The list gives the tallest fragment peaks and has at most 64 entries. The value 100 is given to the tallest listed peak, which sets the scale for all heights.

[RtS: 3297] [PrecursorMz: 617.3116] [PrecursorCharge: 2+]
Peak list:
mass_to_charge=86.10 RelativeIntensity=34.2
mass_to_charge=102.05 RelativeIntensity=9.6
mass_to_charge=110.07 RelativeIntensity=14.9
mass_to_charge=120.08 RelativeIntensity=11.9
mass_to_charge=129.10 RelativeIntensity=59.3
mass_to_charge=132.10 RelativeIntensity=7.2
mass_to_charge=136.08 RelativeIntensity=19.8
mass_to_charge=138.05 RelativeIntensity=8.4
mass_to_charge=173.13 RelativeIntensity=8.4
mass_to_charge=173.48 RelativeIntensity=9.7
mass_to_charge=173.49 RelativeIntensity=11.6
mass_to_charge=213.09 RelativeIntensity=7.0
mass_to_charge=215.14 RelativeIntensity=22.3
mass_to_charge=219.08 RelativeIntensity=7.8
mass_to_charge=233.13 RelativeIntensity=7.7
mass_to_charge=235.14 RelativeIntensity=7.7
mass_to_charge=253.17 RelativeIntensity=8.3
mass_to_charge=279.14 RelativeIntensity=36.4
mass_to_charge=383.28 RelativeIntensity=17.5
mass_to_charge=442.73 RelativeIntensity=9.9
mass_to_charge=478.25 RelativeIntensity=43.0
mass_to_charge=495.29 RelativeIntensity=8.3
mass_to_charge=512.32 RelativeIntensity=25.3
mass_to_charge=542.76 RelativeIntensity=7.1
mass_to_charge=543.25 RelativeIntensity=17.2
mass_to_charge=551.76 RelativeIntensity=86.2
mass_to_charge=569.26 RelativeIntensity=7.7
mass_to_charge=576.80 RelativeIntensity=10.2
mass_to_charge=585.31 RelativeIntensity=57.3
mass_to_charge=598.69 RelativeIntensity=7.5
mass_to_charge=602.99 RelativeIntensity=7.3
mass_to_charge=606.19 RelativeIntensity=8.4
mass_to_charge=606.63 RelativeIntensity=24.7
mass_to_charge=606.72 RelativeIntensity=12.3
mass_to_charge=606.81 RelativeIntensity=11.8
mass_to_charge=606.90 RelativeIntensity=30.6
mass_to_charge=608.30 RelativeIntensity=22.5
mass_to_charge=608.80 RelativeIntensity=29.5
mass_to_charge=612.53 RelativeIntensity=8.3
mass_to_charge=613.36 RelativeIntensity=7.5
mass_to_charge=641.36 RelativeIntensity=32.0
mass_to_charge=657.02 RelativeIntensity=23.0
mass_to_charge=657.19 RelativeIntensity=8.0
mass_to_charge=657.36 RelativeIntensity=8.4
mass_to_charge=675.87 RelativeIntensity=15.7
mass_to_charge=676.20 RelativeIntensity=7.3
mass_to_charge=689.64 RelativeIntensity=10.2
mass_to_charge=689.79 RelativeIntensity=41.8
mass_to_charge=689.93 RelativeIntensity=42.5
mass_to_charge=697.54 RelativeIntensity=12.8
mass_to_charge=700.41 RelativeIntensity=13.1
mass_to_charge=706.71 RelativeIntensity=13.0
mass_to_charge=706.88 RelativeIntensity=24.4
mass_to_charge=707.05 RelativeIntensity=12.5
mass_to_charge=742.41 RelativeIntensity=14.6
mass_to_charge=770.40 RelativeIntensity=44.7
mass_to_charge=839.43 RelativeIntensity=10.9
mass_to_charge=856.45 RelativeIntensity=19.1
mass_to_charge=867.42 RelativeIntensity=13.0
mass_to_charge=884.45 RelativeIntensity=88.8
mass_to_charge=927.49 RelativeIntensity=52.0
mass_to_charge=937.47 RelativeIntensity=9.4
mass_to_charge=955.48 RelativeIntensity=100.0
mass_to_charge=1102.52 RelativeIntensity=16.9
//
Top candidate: RLLEEENAM[+15.9949]L
Reliability: 99%
Monoisotopic mass: 1232.6071 Da
Precursor error: +1.3 ppm
Backbone bonds with an ion: 7 of 9
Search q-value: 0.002
From protein: Zinc finger CCCH domain-containing protein 10 (ZC3H10, Q96K80)
Protein positions: 238-247
Measured neutral mass: 1232.609 Da
Residues whose order the peaks leave open: R1-L3
Matched peaks: 86.10 imm(L/I), 102.05 imm(E), 132.10 y1, 215.14 y2-CH4SO, 219.08 internal-AM[+15.9949], 253.17 b2-NH3, 279.14 y2, 383.28 b3, 442.73 b7 2+, 478.25 b8 2+, 495.29 b4-NH3, 512.32 b4, 542.76 b9-H2O 2+, 543.25 b9-NH3 2+, 551.76 b9 2+, 585.31 precursor-CH4SO 2+, 608.30 precursor-H2O 2+, 608.80 precursor-NH3 2+, 613.36 a5, 641.36 b5, 742.41 a6, 770.40 b6, 856.45 a7, 867.42 b7-NH3, 884.45 b7, 927.49 a8, 937.47 b8-H2O, 955.48 b8, 1102.52 b9

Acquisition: The sample material stems from Homo sapiens. Sample details: run type: fraction series; strain: SK-N-MC expressing HLA-A*02:01; material: cells; health: Ewing sarcoma; treatment: interferon gamma; dose: 100 IU/mL; time: 24 h; extract: HLA class I peptides (bb7.2 immunoprecipitation); fraction: 1. Peptides analyzed as is, no protease digest. MS instrument: Orbitrap Fusion | fragmentation: HCD.